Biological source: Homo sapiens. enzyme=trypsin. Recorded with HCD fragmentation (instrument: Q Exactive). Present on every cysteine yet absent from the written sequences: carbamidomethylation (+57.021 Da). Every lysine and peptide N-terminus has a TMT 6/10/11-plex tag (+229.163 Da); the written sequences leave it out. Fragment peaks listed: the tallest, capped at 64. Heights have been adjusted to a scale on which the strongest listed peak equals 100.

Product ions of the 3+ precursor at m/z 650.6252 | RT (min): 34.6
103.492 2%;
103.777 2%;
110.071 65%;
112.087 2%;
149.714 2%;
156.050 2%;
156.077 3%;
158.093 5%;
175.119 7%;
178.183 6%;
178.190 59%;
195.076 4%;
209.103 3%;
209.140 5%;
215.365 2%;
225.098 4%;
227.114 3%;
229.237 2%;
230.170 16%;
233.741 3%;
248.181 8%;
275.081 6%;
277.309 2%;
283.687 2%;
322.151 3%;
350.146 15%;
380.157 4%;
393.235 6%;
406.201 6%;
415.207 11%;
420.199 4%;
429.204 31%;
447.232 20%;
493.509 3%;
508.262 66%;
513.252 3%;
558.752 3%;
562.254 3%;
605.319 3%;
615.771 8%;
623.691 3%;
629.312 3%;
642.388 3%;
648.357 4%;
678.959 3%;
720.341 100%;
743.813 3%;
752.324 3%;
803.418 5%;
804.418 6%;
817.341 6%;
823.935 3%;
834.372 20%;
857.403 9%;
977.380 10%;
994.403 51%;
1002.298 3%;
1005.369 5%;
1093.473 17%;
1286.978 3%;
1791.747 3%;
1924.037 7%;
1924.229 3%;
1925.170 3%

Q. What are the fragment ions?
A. y1 +R = 175.119 | y4 +NTG = 447.232 | y5 +D = 562.254 | y8 +NAS = 834.372 | y9 +C = 994.403 | y10 +V = 1093.473 | b1 +Y = 393.235 | b2 +D = 508.262 | b3 +P = 605.319 | b4 +D = 720.341 | b5 +H = 857.403 | b5(2+) = 429.204 | b7(2+) +VC = 558.752 | b8(2+) +N = 615.771 | b11(2+) +ASD = 752.324 | y1-NH3 = 158.093 | y8-NH3 = 817.341 | y9-NH3 = 977.380 | b5-H2O(2+) = 420.199 | b11-NH3(2+) = 743.813 | int. CN = 275.081 | int. PDH = 350.146 | H immonium = 110.071 | R-NH3 immonium = 112.087 | tag ion = 230.170

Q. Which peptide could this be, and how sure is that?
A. YDPDHVCNASDNTGR - near certain